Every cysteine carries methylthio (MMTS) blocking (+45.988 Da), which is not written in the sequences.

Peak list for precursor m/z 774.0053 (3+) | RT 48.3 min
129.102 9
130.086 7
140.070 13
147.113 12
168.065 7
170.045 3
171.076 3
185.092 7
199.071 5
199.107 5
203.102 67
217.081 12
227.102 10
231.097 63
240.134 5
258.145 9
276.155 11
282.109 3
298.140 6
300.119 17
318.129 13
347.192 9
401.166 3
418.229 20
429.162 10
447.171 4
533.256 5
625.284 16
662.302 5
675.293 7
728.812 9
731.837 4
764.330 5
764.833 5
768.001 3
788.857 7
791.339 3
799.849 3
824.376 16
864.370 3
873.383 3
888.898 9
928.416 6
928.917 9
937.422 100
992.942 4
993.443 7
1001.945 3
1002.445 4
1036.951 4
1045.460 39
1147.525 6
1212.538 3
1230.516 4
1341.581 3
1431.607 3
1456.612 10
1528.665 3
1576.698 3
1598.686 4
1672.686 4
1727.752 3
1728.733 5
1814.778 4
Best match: TESEPEANLSDRAEEEDAAEK, confident, 99%
Modifications: none
Protein: 3'-phosphate/5'-hydroxy nucleic acid ligase (AXG93_93s1330, A0A176WT43)
Position in protein: 687-707
Taxon: Marchantia polymorpha
Cleavage: one end was not made by the enzyme
Order taken from the database: T1-E2, S10-D11, R12-E14
Fragment annotation: 129.10 y1-H2O, 130.09 y1-NH3, 147.11 y1, 199.07 internal-ES-H2O, 199.11 internal-EP-CO, 203.10 a2, 217.08 internal-ES, 227.10 internal-EP, 231.10 b2, 258.15 y2-H2O, 276.16 y2, 298.14 internal-PEA, 300.12 b3-H2O, 318.13 b3, 347.19 y3, 418.23 y4, 429.16 b4-H2O, 447.17 b4, 533.26 y5, 662.30 y6, 675.29 y12++, 731.84 y13++, 768.00 parent-H2O+++, 788.86 y14++, 791.34 y7, 824.38 y15++, 888.90 y16++, 928.42 y17-H2O++, 928.92 y17-NH3++, 937.42 y17++, 992.94 y18-H2O++, 993.44 y18-H2O++ 13C, 1001.95 y18++, 1002.45 y18++ 13C, 1036.95 y19-NH3++, 1045.46 y19++, 1147.53 y10, 1576.70 y14

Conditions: The sample comes from Marchantia polymorpha. Enzyme used for proteolysis: trypsin. The peptide ions were fragmented by HCD; the mass spectrometer was Orbitrap Exploris 480.